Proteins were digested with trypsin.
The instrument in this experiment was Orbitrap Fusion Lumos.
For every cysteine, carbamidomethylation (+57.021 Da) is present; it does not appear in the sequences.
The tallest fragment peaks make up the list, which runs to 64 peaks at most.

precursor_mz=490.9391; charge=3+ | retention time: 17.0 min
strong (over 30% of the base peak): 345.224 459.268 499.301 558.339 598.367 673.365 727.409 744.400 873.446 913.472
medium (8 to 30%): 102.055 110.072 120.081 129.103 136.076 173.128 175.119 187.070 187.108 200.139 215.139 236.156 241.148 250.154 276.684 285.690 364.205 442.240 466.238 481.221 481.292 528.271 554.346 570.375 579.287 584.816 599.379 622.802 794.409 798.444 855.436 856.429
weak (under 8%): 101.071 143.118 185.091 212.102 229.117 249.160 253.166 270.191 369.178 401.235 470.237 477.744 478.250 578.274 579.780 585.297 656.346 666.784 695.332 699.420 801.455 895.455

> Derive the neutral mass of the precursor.
The neutral mass is 1469.795 Da, from (m/z − 1.00728) × 3.

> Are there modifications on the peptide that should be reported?
Modifications to report: none.

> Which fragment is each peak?
y1 +R 175.119
y3 +GL 345.224
y4 +N 459.268
y5 +V 558.339
y6 +D 673.365
y7 +A 744.400
y8 +E 873.446
b2 +LR 270.191
b4 +QT 499.301
b4++ 250.154
b5 +V 598.367
b6 +E 727.409
b6++ 364.205
b7 +A 798.444
b8 +D 913.472
y4-NH3 442.240
y6-NH3 656.346
y8-H2O 855.436
y8-NH3 856.429
y9-NH3++ 478.250
y10-H2O++ 528.271
b2-NH3 253.166
b4-H2O 481.292
b4-H2O++ 241.148
b8-H2O 895.455
a5 570.375
a6 699.420
int AD 187.070
int VE 229.117
immonium Q 101.071
immonium E 102.055

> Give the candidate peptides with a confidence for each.
LRQTVEADVNGLR
Estimated confidence: 0.99
Alternative assignments: nothing close

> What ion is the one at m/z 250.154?
Ion: b4++. m/z: 250.154. Corresponds to the first 4 residues (LRQT), charge 2+.

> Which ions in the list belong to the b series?
b2, b4, b5, b6, b7 and b8.

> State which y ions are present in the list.
y1, y3, y4, y5, y6, y7 and y8.